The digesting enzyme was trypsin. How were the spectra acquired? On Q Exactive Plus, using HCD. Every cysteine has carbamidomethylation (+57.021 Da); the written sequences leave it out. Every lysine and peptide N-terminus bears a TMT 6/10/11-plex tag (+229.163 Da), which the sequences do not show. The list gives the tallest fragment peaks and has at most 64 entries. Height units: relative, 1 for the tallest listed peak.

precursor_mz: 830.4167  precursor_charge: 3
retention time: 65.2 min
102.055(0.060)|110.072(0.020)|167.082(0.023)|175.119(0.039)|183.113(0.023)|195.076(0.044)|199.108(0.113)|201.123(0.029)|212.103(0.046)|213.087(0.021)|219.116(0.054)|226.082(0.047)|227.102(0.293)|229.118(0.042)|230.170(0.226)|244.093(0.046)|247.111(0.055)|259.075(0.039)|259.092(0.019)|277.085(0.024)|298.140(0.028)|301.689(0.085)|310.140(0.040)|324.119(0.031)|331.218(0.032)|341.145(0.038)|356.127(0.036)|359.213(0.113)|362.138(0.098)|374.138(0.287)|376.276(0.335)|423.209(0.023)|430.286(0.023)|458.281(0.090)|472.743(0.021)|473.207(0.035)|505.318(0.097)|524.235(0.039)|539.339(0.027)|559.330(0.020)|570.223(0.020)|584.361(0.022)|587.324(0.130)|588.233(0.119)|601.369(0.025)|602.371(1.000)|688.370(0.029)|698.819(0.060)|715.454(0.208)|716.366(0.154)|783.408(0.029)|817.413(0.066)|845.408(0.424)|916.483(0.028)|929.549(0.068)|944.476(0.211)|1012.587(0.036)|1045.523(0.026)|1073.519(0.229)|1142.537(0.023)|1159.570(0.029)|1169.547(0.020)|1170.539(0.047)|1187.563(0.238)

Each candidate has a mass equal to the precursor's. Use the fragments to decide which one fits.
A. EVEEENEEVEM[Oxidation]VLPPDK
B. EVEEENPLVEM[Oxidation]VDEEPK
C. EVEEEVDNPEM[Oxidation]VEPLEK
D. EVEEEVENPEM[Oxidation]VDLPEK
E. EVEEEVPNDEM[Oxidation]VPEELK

D
How many b and y ions does each candidate match? 6 for A, 8 for B, 9 for C, 14 for D and 7 for E.

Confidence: very strong, 99%
Assigned peaks: 376.276: y1 | 505.318: y2 | 602.371: y3 | 301.689: y3(2+) | 715.454: y4 | 929.549: y6 | 359.213: b1 | 458.281: b2 | 587.324: b3 | 716.366: b4 | 845.408: b5 | 944.476: b6 | 1073.519: b7 | 1187.563: b8 | 584.361: y3-H2O | 1012.587: y7-CH4SO | 1169.547: b8-H2O | 1170.539: b8-NH3 | 331.218: a1 | 430.286: a2 | 559.330: a3 | 688.370: a4 | 817.413: a5 | 916.483: a6 | 1045.523: a7 | 1159.570: a8 | 199.108: internal-PE-CO | 201.123: internal-VE-CO | 212.103: internal-NP | 219.116: internal-M[Oxidation]V-CO | 226.082: internal-EN-H2O | 227.102: internal-PE | 229.118: internal-VE | 244.093: internal-EN | 247.111: internal-M[Oxidation]V | 259.075: internal-EM[Oxidation]-H2O | 259.092: internal-EE | 277.085: internal-EM[Oxidation] | 341.145: internal-ENP | 356.127: internal-PEM[Oxidation]-H2O | 362.138: internal-M[Oxidation]VD | 374.138: internal-PEM[Oxidation] | 473.207: internal-PEM[Oxidation]V | 588.233: internal-PEM[Oxidation]VD | 102.055: imm(E) | 230.170: whole tag